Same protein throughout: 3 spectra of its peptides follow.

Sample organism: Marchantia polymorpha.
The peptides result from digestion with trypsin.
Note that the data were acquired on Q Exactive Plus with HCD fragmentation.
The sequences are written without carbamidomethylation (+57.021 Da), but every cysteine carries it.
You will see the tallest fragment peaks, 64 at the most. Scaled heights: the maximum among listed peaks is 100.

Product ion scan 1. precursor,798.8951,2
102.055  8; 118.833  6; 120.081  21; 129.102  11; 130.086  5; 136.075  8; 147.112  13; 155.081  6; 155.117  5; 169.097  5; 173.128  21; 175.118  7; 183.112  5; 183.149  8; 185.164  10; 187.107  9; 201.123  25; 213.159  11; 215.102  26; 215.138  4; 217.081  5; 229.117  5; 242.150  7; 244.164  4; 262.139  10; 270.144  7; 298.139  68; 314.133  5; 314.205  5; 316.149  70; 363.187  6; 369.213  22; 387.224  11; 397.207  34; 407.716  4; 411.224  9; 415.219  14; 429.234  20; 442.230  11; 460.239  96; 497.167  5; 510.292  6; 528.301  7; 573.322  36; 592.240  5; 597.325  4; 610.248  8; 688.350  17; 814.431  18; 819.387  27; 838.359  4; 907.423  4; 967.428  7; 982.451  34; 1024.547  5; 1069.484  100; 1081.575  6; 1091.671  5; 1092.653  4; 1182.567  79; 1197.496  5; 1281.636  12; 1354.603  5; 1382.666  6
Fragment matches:
147.112 → y1 +K
262.139 → y2 +D
363.187 → y3 +T
460.239 → y4 +P
573.322 → y5 +L
688.350 → y6 +D
819.387 → y7 +M
982.451 → y8 +Y
1069.484 → y9 +S
1182.567 → y10 +L
1281.636 → y11 +V
215.102 → b2 +VD
316.149 → b3 +T
415.219 → b4 +V
528.301 → b5 +L
129.102 → y1-H2O
130.086 → y1-NH3
442.230 → y4-H2O
298.139 → b3-H2O
397.207 → b4-H2O
510.292 → b5-H2O
597.325 → b6-H2O
187.107 → a2
387.224 → a4
173.128 → internal TV-CO
183.112 → internal TV-H2O
185.164 → internal VL-CO
201.123 → internal TV
213.159 → internal VL
217.081 → internal DT
229.117 → internal DL
314.133 → internal PTD
314.205 → internal TVL
429.234 → internal DTVL
497.167 → internal SYMD
136.075 → Imm-Y
Candidate: VDTVLSYMDLPTDK
P(correct): 0.99

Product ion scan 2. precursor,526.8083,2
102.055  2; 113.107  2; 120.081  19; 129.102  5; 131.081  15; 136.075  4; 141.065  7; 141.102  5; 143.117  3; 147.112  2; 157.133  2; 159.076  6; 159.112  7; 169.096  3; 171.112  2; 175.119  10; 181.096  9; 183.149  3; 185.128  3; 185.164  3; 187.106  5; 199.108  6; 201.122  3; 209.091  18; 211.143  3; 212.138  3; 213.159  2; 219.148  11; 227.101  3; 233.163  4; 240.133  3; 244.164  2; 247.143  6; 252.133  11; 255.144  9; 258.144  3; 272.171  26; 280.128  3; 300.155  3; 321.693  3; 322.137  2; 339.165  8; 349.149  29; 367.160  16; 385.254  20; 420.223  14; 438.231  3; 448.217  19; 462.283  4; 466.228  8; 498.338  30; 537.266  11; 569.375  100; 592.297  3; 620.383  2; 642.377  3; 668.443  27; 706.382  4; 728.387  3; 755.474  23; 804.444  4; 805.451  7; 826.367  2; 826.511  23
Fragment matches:
175.119 → y1 +R
272.171 → y2 +P
385.254 → y3 +L
498.338 → y4 +L
569.375 → y5 +A
668.443 → y6 +V
755.474 → y7 +S
826.511 → y8 +A
462.283 → y9 2+ +P
227.101 → b2 +EP
255.144 → y2-NH3
209.091 → b2-H2O
280.128 → b3-H2O
367.160 → b4-H2O
466.228 → b5-H2O
537.266 → b6-H2O
102.055 → a1
199.108 → a2
131.081 → internal AS-CO
141.065 → internal AS-H2O
141.102 → internal PA-CO
143.117 → internal VA-CO
157.133 → internal AL-CO
159.076 → internal AS
159.112 → internal SV-CO
169.096 → internal PA
171.112 → internal VA
183.149 → internal LP-CO
185.128 → internal AL
187.106 → internal SV
211.143 → internal LP
240.133 → internal ASV-H2O
258.144 → internal ASV
Candidate: EPASVALLPR
P(correct): 0.99

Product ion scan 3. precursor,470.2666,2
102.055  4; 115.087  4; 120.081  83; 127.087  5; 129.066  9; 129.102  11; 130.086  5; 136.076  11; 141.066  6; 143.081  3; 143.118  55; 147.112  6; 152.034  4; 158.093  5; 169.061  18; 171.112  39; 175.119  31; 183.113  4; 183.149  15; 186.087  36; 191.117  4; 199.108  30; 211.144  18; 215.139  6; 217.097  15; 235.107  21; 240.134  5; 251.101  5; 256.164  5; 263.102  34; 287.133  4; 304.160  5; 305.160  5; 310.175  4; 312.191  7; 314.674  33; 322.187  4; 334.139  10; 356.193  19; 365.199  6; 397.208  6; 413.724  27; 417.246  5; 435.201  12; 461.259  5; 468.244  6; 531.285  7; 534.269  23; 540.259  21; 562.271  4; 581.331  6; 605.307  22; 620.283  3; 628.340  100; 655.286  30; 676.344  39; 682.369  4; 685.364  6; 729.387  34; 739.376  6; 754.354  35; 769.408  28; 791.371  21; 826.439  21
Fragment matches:
175.119 → y1 +R
304.160 → y2 +E
417.246 → y3 +I
531.285 → y4 +N
628.340 → y5 +P
314.674 → y5 2+
729.387 → y6 +T
365.199 → y6 2+
826.439 → y7 +P
413.724 → y7 2+
211.144 → b2 +LP
312.191 → b3 +T
158.093 → y1-NH3
287.133 → y2-NH3
356.193 → y6-H2O 2+
183.149 → a2
461.259 → p-H2O 2+
102.055 → Imm-E
Candidate: LPTPNIER
P(correct): 0.99

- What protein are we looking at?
  Uncharacterized protein (AXG93_673s1060, A0A176WIR6).

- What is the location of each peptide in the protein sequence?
  EPASVALLPR (31-40), LPTPNIER (132-139), VDTVLSYMDLPTDK (254-267).

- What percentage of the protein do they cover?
  Covered residues: 32/550 (6%).